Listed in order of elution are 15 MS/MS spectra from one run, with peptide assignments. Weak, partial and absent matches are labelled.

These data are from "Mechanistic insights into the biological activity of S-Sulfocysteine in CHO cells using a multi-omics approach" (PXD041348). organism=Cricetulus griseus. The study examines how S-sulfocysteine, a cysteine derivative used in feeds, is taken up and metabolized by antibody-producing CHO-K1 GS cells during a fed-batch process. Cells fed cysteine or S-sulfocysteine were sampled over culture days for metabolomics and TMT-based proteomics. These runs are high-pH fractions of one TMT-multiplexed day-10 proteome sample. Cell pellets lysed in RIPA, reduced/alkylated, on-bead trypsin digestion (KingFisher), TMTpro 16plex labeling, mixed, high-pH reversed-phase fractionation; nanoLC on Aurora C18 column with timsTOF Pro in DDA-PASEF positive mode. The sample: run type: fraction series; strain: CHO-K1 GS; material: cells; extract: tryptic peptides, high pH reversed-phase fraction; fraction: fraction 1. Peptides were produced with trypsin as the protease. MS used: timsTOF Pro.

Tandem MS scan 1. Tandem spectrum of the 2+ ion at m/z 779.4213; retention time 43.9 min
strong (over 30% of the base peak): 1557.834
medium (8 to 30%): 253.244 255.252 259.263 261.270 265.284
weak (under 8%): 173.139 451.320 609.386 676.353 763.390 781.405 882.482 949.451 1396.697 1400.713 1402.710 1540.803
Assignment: (+304.21)-GNAESADSAK(+304.21) (very likely)
Elemental formula: C52[13C]14H110N14[15N]4O24 | Monoisotopic mass: 1556.8291 Da | Backbone bonds with an ion: 4 of 9
Peak identities: y_1+ = 451.320; y_3+ = 609.386; y_6+ = 882.482; b_4+ = 676.353; b_5+ = 763.390; b_7+ = 949.451; precursor+ = 1557.834

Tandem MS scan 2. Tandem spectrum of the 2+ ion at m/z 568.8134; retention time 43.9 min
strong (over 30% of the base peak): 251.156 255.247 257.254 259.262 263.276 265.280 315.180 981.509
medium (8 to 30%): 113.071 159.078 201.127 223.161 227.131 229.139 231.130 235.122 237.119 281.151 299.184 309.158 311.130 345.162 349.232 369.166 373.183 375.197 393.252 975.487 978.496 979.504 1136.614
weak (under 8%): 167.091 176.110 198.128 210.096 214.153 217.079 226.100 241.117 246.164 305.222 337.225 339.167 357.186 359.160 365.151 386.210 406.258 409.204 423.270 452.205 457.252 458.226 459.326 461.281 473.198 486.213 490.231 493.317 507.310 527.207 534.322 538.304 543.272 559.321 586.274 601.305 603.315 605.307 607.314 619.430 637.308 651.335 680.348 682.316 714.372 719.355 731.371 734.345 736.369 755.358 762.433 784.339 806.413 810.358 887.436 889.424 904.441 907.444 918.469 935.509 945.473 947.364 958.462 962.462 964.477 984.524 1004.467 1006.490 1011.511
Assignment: (+304.21)-TQLDEAR (very likely)
Elemental formula: C41[13C]7H82N12[15N]2O17 | Monoisotopic mass: 1135.6158 Da | Backbone bonds with an ion: 4 of 6
Peak identities: y_3+ = 375.197; y_4+ = 490.231; y_5+ = 603.315; y_6+ = 731.371; b_1+ = 406.258; b_2+ = 534.322; b_4+ = 762.433; y_3-H2O+ = 357.186; y_4-NH3+ = 473.198; y_5-NH3+ = 586.274; b_6-NH3+ = 945.473

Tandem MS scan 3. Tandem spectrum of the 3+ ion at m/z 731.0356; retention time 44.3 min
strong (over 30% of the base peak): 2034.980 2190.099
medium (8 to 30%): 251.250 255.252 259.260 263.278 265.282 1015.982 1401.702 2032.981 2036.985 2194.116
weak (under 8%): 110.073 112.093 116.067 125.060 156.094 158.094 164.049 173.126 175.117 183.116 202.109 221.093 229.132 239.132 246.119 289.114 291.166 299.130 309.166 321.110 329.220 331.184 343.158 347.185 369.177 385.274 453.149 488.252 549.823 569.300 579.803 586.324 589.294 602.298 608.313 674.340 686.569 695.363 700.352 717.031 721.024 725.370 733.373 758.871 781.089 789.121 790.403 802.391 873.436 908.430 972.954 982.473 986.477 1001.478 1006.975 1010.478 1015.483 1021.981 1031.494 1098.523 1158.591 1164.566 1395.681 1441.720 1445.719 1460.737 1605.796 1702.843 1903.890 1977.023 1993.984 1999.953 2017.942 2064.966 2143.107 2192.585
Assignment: (+304.21)-AGGGQDSRPTSASEPGGSLR (near certain)
Elemental formula: C82[13C]7H148N28[15N]2O34 | Monoisotopic mass: 2190.0950 Da | Backbone bonds with an ion: 10 of 19
Peak identities: y_1+ = 175.117; y_6+ = 586.324; y_8+ = 802.391; y_9+ = 873.436; y_12+ = 1158.591; y_14+ = 1401.702; y_15++ = 758.871; y_19++ = 908.430; b_6+ = 790.403; b_12++ = 695.363; b_14+ = 1605.796; b_15+ = 1702.843; b_18+ = 1903.890; y_1-NH3+ = 158.094; y_6-NH3+ = 569.300; b_19-NH3+ = 1999.953; precursor-NH3+++ = 725.370

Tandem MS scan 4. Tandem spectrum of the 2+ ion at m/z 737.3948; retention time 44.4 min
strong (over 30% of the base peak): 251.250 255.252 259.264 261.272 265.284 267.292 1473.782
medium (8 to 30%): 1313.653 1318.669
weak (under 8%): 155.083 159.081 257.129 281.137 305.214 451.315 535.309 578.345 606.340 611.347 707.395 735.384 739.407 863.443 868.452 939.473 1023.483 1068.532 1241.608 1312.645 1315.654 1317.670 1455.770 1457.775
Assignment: (+304.21)-TEAEQC(+57.02)K(+304.21) (very likely)
Elemental formula: C49[13C]14H106N12[15N]4O21S | Monoisotopic mass: 1472.7790 Da | Backbone bonds with an ion: 6 of 6
Peak identities: y_1+ = 451.315; y_2+ = 611.347; y_3+ = 739.407; y_4+ = 868.452; y_6+ = 1068.532; b_2+ = 535.309; b_3+ = 606.340; b_4+ = 735.384; b_5+ = 863.443; b_6+ = 1023.483; a_3+ = 578.345; precursor+ = 1473.782; intact tag = 305.214

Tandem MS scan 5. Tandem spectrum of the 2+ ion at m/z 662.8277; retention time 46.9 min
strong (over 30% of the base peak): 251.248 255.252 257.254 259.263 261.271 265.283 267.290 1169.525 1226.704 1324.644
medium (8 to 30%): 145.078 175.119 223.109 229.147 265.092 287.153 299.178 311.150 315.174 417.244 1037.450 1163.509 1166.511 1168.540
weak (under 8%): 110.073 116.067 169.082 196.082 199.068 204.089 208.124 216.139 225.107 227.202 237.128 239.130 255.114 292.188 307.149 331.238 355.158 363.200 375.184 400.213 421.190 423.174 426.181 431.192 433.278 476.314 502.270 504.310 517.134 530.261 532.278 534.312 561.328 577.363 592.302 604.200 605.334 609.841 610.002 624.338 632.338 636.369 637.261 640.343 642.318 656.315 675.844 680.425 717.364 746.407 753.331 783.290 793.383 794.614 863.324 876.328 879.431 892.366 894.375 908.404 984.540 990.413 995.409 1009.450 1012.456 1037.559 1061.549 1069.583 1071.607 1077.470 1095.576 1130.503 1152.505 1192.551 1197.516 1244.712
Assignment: (+304.21)-QAC(+57.02)EDELR (very likely)
Elemental formula: C47[13C]7H90N14[15N]2O20S | Monoisotopic mass: 1323.6414 Da | Backbone bonds with an ion: 6 of 7
Peak identities: y_1+ = 175.119; y_3+ = 417.244; y_4+ = 532.278; y_7+ = 892.366; b_1+ = 433.278; b_2+ = 504.310; b_4+ = 793.383; b_5+ = 908.404; b_6+ = 1037.450; y_3-NH3+ = 400.213; a_2+ = 476.314; precursor+ = 1324.644

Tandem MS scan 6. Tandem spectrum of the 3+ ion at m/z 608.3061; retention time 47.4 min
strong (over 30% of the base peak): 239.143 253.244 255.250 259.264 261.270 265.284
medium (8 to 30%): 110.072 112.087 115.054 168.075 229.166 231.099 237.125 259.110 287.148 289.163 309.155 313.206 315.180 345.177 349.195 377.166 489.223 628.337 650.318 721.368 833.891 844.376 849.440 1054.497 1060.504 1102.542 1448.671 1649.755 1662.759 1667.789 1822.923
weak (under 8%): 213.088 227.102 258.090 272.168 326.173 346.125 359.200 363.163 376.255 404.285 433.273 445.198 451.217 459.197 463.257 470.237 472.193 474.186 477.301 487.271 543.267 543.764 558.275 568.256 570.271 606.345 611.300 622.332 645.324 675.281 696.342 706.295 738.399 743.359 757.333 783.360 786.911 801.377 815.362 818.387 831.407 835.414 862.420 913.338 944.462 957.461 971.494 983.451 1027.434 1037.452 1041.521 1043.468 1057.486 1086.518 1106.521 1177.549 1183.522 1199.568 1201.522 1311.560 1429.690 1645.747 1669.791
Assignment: (+304.21)-ATEDQLSERPC(+57.02)GR (very likely)
Elemental formula: C67[13C]7H124N22[15N]2O27S | Monoisotopic mass: 1821.8964 Da | Backbone bonds with an ion: 7 of 12
Peak identities: y_4+ = 489.223; y_5+ = 645.324; y_9+ = 1102.542; b_1+ = 376.255; b_2+ = 477.301; b_3+ = 606.345; b_4+ = 721.368; b_5+ = 849.440; y_4-NH3+ = 472.193; y_6-NH3+ = 757.333; y_7-NH3+ = 844.376; y_8-NH3+ = 957.461; y_9-NH3++ = 543.267; y_10-H2O+ = 1199.568; b_5-H2O+ = 831.407; imm R-NH3 = 112.087

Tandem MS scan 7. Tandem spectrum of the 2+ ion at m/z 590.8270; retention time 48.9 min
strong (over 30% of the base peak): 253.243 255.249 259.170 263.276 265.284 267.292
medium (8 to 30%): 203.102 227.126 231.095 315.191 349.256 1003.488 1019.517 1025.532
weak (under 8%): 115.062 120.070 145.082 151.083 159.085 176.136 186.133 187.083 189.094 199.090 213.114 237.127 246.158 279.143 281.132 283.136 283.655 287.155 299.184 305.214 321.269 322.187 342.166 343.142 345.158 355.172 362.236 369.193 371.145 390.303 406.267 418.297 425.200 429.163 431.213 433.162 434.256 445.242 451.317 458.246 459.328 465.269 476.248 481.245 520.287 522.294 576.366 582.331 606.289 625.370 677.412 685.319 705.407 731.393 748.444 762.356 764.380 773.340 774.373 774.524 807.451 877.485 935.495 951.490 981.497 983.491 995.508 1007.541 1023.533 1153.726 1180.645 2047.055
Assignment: (+304.21)-LASETEAR (very likely)
Elemental formula: C43[13C]7H86N12[15N]2O18 | Monoisotopic mass: 1179.6420 Da | Backbone bonds with an ion: 4 of 7
Peak identities: y_2+ = 246.158; y_4+ = 476.248; b_1+ = 418.297; b_3+ = 576.366; b_4+ = 705.407; b_6+ = 935.495; a_1+ = 390.303; a_4+ = 677.412; precursor+ = 1180.645; intact tag = 305.214

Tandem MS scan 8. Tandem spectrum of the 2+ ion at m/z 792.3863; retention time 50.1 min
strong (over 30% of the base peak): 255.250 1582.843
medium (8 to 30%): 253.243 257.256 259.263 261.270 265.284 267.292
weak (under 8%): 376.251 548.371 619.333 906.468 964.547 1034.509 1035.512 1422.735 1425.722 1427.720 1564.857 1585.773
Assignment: (+304.21)-QSMAQAEEETR (toss-up)
Peak identities: no assignments

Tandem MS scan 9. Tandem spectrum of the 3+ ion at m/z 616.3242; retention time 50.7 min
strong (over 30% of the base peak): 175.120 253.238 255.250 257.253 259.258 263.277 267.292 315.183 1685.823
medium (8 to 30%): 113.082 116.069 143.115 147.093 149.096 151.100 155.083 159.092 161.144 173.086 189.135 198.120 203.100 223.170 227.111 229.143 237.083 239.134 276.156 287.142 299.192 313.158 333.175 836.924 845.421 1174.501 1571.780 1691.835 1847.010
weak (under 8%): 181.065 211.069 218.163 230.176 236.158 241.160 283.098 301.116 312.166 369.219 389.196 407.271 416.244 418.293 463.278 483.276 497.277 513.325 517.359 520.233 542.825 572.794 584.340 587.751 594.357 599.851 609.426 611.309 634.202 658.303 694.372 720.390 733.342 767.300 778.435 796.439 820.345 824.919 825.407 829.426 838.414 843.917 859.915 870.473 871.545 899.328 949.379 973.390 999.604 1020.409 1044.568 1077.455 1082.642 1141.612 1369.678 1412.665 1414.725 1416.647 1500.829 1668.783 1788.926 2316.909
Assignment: (+304.21)-IVRPGAEGNEEDTR (very likely)
Elemental formula: C70[13C]7H128N22[15N]2O28 | Monoisotopic mass: 1845.9505 Da | Backbone bonds with an ion: 12 of 13
Peak identities: y_1+ = 175.120; y_4+ = 520.233; y_7+ = 820.345; y_8+ = 949.379; y_9+ = 1020.409; y_10+ = 1077.455; y_11+ = 1174.501; y_11++ = 587.751; b_1+ = 418.293; b_2+ = 517.359; b_8++ = 542.825; b_9++ = 599.851; b_12+ = 1571.780; b_13++ = 836.924; y_13-NH3+ = 1412.665; b_11-NH3++ = 720.390

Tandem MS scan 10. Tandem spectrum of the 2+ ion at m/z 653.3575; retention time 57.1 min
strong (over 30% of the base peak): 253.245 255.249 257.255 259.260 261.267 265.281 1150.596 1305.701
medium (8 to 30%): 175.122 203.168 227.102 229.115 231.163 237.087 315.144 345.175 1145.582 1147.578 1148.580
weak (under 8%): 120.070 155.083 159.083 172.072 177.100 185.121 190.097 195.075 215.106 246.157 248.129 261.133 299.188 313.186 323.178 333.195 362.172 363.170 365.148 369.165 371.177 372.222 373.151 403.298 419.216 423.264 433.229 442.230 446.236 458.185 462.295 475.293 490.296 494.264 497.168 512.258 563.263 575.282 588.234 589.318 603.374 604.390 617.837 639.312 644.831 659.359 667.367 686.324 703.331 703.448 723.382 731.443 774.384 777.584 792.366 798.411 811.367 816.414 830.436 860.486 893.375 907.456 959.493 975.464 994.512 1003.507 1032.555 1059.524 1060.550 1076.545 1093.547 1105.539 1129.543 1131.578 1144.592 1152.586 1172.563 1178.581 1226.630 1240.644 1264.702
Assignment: (+304.21)-NALQEAEAR (very likely)
Elemental formula: C48[13C]7H93N15[15N]2O19 | Monoisotopic mass: 1304.7009 Da | Backbone bonds with an ion: 6 of 8
Peak identities: y_1+ = 175.122; y_2+ = 246.157; y_4+ = 446.236; y_5+ = 575.282; y_6+ = 703.331; y_7+ = 816.414; b_2+ = 490.296; b_3+ = 603.374; b_4+ = 731.443; b_5+ = 860.486; b_7+ = 1060.550; b_8+ = 1131.578; y_4-NH3++ = 215.106; y_6-NH3+ = 686.324; y_7-H2O+ = 798.411; a_2+ = 462.295; a_4+ = 703.448

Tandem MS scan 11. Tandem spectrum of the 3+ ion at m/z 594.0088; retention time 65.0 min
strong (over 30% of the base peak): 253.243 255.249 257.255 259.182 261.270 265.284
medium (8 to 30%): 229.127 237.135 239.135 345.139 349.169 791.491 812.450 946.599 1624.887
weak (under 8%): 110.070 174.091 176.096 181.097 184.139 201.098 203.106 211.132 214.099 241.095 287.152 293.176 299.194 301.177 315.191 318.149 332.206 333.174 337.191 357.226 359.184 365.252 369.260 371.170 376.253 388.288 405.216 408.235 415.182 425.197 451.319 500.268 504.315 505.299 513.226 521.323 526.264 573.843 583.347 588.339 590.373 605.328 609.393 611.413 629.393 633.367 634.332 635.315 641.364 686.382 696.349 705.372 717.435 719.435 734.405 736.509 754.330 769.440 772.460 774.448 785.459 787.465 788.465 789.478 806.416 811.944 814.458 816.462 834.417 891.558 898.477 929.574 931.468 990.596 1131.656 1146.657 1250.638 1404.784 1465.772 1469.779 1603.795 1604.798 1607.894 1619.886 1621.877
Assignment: (+304.21)-AEEAEPLEK(+304.21)R (very likely)
Elemental formula: C65[13C]14H132N16[15N]4O25 | Monoisotopic mass: 1779.0024 Da | Backbone bonds with an ion: 6 of 9
Peak identities: y_5+ = 946.599; y_7++ = 573.843; b_1+ = 376.253; b_2+ = 505.299; b_3+ = 634.332; b_4+ = 705.372; b_5+ = 834.417; b_6+ = 931.468; y_3-NH3+ = 719.435; y_5-NH3+ = 929.574; a_5+ = 806.416; precursor-NH3+++ = 588.339

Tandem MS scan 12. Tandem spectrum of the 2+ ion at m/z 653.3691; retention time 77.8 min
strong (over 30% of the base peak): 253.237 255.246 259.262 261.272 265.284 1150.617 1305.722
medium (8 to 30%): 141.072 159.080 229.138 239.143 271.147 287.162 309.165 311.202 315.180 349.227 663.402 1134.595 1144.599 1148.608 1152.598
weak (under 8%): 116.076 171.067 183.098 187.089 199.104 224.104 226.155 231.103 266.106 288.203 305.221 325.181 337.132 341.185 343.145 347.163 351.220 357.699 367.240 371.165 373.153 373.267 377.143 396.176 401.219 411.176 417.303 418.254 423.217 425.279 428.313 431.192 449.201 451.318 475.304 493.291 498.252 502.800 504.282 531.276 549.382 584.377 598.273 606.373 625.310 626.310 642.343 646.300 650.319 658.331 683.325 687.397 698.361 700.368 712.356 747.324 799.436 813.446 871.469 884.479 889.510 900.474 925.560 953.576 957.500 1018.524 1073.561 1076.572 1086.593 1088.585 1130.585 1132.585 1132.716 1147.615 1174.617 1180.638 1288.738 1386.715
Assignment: (+304.21)-TSIGPEELR (very likely)
Elemental formula: C50[13C]7H97N13[15N]2O19 | Monoisotopic mass: 1304.7261 Da | Backbone bonds with an ion: 6 of 8
Peak identities: y_2+ = 288.203; y_6+ = 700.368; y_7+ = 813.446; y_8+ = 900.474; b_2+ = 493.291; b_3+ = 606.373; b_4+ = 663.402; b_6+ = 889.510; b_7+ = 1018.524; y_5-NH3+ = 626.310; y_6-NH3+ = 683.325; b_6-H2O+ = 871.469

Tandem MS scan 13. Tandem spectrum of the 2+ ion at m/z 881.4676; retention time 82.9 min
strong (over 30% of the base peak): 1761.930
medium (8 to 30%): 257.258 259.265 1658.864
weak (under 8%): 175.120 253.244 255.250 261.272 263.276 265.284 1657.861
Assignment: (+304.21)-SSPEGAAVVQEDLR (toss-up)
Peak identities: y_1+ = 175.120; precursor+ = 1761.930

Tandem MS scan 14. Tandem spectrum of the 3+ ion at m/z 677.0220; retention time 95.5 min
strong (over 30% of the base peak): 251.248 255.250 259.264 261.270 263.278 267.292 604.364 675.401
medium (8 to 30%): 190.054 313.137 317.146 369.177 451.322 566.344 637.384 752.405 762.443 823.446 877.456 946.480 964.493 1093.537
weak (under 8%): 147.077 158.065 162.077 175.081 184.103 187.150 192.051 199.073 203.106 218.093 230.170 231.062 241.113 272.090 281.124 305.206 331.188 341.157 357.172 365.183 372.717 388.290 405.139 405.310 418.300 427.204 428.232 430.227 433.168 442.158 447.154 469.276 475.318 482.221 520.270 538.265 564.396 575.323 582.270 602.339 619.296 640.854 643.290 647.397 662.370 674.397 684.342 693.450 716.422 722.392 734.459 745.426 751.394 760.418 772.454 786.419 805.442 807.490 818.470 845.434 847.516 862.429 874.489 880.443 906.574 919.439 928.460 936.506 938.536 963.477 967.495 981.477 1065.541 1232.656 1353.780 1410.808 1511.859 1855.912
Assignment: (+304.21)-LGEASDSELADADK(+304.21) (near certain)
Elemental formula: C73[13C]14H143N17[15N]4O33 | Monoisotopic mass: 2028.0508 Da | Backbone bonds with an ion: 13 of 13
Peak identities: y_1+ = 451.322; y_2+ = 566.344; y_3+ = 637.384; y_4+ = 752.405; y_5+ = 823.446; b_1+ = 418.300; b_2+ = 475.318; b_3+ = 604.364; b_4+ = 675.401; b_5+ = 762.443; b_6+ = 877.456; b_7+ = 964.493; b_8+ = 1093.537; y_5-H2O+ = 805.442; b_7-H2O+ = 946.480; a_8+ = 1065.541

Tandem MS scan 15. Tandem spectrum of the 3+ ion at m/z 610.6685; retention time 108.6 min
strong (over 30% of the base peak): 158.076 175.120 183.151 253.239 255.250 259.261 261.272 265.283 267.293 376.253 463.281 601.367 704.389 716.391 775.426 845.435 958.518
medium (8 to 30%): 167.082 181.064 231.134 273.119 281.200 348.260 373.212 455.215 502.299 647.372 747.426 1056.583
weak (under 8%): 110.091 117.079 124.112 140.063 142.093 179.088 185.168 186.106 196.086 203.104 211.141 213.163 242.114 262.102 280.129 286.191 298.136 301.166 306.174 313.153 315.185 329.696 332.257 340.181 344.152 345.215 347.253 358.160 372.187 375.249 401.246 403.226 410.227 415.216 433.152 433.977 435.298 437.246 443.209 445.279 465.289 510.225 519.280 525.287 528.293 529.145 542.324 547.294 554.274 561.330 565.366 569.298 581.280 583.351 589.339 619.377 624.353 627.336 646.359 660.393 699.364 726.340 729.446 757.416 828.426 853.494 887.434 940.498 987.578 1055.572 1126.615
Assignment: (+304.21)-ASPSGAPLEDVVIDR (near certain)
Elemental formula: C73[13C]7H133N19[15N]2O27 | Monoisotopic mass: 1828.9855 Da | Backbone bonds with an ion: 12 of 14
Peak identities: y_1+ = 175.120; y_3+ = 403.226; y_4+ = 502.299; y_5+ = 601.367; y_6+ = 716.391; y_7+ = 845.435; y_8+ = 958.518; y_9+ = 1055.572; y_9++ = 528.293; y_10+ = 1126.615; b_1+ = 376.253; b_2+ = 463.281; b_4+ = 647.372; b_5+ = 704.389; b_6+ = 775.426; y_2-NH3+ = 273.119; y_5-H2O+ = 583.351; y_6-NH3+ = 699.364; y_8-H2O+ = 940.498; y_9-H2O++ = 519.280; b_2-H2O+ = 445.279; b_3-H2O+ = 542.324; b_6-H2O+ = 757.416; a_1+ = 348.260; a_4+ = 619.377; a_6+ = 747.426; internal PSG = 242.114; internal PSGA = 313.153; internal LED = 358.160; internal PLED = 455.215